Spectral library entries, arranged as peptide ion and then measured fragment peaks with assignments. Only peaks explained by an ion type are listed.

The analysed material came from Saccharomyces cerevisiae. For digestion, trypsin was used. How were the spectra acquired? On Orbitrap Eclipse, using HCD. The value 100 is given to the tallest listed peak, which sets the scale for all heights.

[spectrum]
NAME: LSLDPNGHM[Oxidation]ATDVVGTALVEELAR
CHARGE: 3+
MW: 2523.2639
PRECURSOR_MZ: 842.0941
mz|Height (%)|Ion
173.128|9|a(2)
175.119|7|y(1)
201.123|21|b(2)
246.156|5|y(2)
296.196|9|b(3)-H2O
316.153|12|int(SLD)
359.239|8|y(3)
429.234|23|b(4)
488.277|12|y(4)
617.324|38|y(5)
634.782|44|b(12)++
684.318|16|b(13)++
716.393|52|y(6)
803.882|9|b(16)-H2O++
829.476|61|y(7)
900.510|38|y(8)
1001.556|27|y(9)
1040.561|14|y(10)-H2O
1048.529|15|y(20)++
1058.582|100|y(10)
1157.646|32|y(11)
1268.557|11|b(12)
1367.615|15|b(13)
How sure: secure

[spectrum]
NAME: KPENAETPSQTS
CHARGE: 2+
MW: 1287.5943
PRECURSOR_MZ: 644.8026
mz|Height (%)|Ion
185.091|7|int(PS)
189.086|15|y(2)-H2O
207.096|38|y(2)
226.154|5|b(2)
230.113|3|int(QT)
295.140|9|int(PSQ-H2O)
313.150|15|int(PSQ)
317.144|12|y(3)-H2O
335.153|5|y(3)
376.680|3|b(7)-H2O++
414.197|7|int(TPSQ)
434.214|4|b(8)++
468.718|6|b(9)-H2O++
469.232|5|b(4)
477.733|4|b(9)++
501.225|9|y(5)-H2O
502.214|4|y(5)-NH3
519.240|23|y(5)
532.752|15|b(10)-H2O++
541.222|5|int(PENAE)
541.757|7|b(10)++
583.283|4|b(11)-H2O++
592.281|15|b(11)++
620.287|8|y(6)
635.795|17|precursor-H2O++
642.273|7|int(PENAET)
669.318|20|b(6)
752.355|20|b(7)-H2O
753.347|10|b(7)-NH3
770.365|100|b(7)
936.436|18|b(9)-H2O
954.446|32|b(9)
1064.500|10|b(10)-H2O
1082.507|49|b(10)
How sure: secure

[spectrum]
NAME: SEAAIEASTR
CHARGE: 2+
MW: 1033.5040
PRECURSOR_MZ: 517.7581
mz|Height (%)|Ion
175.120|11|y(1)
189.086|50|a(2)
215.138|13|int(IE-CO)
217.081|50|b(2)
243.134|10|int(IE)
288.119|46|b(3)
359.155|23|b(4)
434.234|37|y(4)
563.277|89|y(5)
676.361|75|y(6)
747.401|62|y(7)
818.434|100|y(8)
How sure: secure

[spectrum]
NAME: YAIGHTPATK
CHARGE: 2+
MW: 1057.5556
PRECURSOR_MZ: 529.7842
mz|Height (%)|Ion
207.112|52|a(2)
235.107|74|b(2)
248.159|19|y(2)
347.189|18|y(7)-H2O++
356.194|40|y(7)++
403.729|23|y(8)-H2O++
412.735|36|y(8)++
416.250|56|y(4)
448.253|35|y(9)++
517.295|25|y(5)
520.779|38|precursor-H2O++
521.274|47|precursor-NH3++
711.379|100|y(7)
824.460|61|y(8)
912.458|26|b(9)
How sure: secure

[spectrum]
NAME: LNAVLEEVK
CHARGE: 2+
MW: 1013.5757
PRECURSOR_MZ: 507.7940
mz|Height (%)|Ion
158.091|4|int(NA-CO)
171.112|4|int(AV)
185.163|6|int(VL-CO)
186.086|5|int(NA)
200.138|11|a(2)
211.106|19|b(2)-NH3
213.158|5|int(VL)
228.133|59|b(2)
243.132|9|int(LE)
246.180|22|y(2)
285.156|6|int(NAV)
299.170|29|b(3)
357.211|10|y(3)-H2O
370.243|3|a(4)
372.175|19|int(LEE)
375.222|11|y(3)
381.211|6|b(4)-NH3
398.235|4|b(4)
471.243|14|int(VLEE)
486.257|5|y(4)-H2O
504.265|22|y(4)
617.347|100|y(5)
716.416|43|y(6)
787.452|95|y(7)
884.469|8|y(8)-NH3
901.495|47|y(8)
How sure: secure